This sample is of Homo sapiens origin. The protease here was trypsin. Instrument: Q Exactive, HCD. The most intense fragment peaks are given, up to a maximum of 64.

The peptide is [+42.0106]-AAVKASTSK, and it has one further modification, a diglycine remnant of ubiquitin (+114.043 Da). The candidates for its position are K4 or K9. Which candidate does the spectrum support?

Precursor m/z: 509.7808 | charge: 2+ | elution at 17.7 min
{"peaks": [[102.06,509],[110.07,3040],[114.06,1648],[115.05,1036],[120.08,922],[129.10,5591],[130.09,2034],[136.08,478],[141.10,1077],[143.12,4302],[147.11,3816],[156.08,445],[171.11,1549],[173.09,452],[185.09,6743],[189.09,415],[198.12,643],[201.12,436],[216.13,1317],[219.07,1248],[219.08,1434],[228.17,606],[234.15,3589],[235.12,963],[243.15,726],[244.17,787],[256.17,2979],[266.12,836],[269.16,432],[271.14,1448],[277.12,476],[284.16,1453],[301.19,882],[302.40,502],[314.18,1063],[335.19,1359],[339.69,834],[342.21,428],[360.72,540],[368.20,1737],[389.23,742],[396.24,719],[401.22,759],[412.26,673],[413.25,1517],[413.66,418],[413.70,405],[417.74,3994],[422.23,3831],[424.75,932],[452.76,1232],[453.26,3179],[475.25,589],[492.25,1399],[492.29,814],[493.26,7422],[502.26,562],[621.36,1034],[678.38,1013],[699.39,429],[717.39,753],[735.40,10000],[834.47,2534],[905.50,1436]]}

The modified site is K4, giving [+42.0106]-AAVK[+114.0429]ASTSK. Evidence: y1 at 147.11, y4 at 422.23 and y5 at 493.26. Fits K4. Does not fit K9.

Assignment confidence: 99%
Fragment matches:
| m/z | ion |
|---|---|
| 114.06 | b1 |
| 129.10 | y1-H2O |
| 130.09 | y1-NH3 |
| 143.12 | int AV-CO |
| 147.11 | y1 |
| 171.11 | int AV |
| 185.09 | b2 |
| 189.09 | int ST |
| 216.13 | y2-H2O |
| 234.15 | y2 |
| 256.17 | a3 |
| 284.16 | b3 |
| 314.18 | int K[+114.0429]A |
| 335.19 | y3 |
| 342.21 | int VK[+114.0429] |
| 368.20 | y6 2+ |
| 401.22 | int K[+114.0429]AS |
| 413.25 | int AVK[+114.0429] |
| 417.74 | y7 2+ |
| 422.23 | y4 |
| 453.26 | y8 2+ |
| 475.25 | y5-H2O |
| 493.26 | y5 |
| 502.26 | int K[+114.0429]AST |
| 717.39 | y6-H2O |
| 735.40 | y6 |
| 834.47 | y7 |
| 905.50 | y8 |